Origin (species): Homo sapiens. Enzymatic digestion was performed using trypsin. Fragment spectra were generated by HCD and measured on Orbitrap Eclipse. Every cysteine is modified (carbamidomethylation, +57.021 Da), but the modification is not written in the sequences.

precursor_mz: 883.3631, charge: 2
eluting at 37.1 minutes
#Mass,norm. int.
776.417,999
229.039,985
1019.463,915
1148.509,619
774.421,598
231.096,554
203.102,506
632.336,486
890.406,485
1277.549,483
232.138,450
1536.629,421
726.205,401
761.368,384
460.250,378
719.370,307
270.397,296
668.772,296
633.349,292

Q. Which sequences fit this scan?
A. {"TEEEEEEEETAEVGR": "99%"}

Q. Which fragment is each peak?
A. y(9) 1019.463; y(10) 1148.509; b(2) 231.096; a(2) 203.102; y(6) 632.336; y(8) 890.406; y(11) 1277.549; y(2) 232.138; y(7) 761.368; y(4) 460.250

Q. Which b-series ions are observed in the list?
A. b2.

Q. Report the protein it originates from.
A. IQ motif and SEC7 domain-containing protein 3 (IQSEC3, Q9UPP2), residues 571 to 585.

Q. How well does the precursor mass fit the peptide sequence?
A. The calculated m/z is 883.3660, so the error is -3.2 ppm.

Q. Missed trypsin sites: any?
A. Missed cleavages: none.